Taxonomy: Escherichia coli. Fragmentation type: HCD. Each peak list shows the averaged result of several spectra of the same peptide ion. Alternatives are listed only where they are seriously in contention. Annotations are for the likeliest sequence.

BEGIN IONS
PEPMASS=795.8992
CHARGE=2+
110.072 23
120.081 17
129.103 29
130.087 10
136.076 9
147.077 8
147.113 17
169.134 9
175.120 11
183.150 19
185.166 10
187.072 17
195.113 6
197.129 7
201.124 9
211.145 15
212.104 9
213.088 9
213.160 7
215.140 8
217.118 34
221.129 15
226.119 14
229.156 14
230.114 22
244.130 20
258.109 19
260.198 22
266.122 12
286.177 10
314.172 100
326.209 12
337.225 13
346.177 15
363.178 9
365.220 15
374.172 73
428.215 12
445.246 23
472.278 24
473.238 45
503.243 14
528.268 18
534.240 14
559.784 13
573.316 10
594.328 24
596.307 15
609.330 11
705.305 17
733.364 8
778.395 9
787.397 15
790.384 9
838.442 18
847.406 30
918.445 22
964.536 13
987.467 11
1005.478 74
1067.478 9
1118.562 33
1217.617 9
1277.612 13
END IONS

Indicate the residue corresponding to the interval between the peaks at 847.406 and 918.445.
Between the peaks lies a gap of 71.039, matching alanine (A), for which the residue mass is 71.037.

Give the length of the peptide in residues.
It contains 16 residues.

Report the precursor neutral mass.
Multiplying (m/z − 1.00728) by 2 gives a neutral mass of 1589.784 Da.

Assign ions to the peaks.
147.11 y1
596.31 y6
733.36 y7
790.38 y8
847.41 y9
918.45 y10
1005.48 y11
503.24 y11++
1118.56 y12
559.78 y12++
374.17 b3
473.24 b4
129.10 y1-H2O
130.09 y1-NH3
987.47 y11-H2O
346.18 a3
445.25 a4
185.17 internal VI-CO
201.12 internal IS
213.16 internal VI
110.07 immonium H
120.08 immonium F
136.08 immonium Y

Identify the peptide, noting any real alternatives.
Q(pyro)YVVISAGGHGSFGTK [0.99]

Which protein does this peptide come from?
Quinoprotein glucose dehydrogenase (gcd, P15877), residues 766 to 781.

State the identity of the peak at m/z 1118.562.
The signal at m/z 1118.562 corresponds to y12, namely the last 12 residues (ISAGGHGSFGTK), charge 1+.

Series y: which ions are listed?
y1, y6, y7, y8, y9, y10, y11 and y12.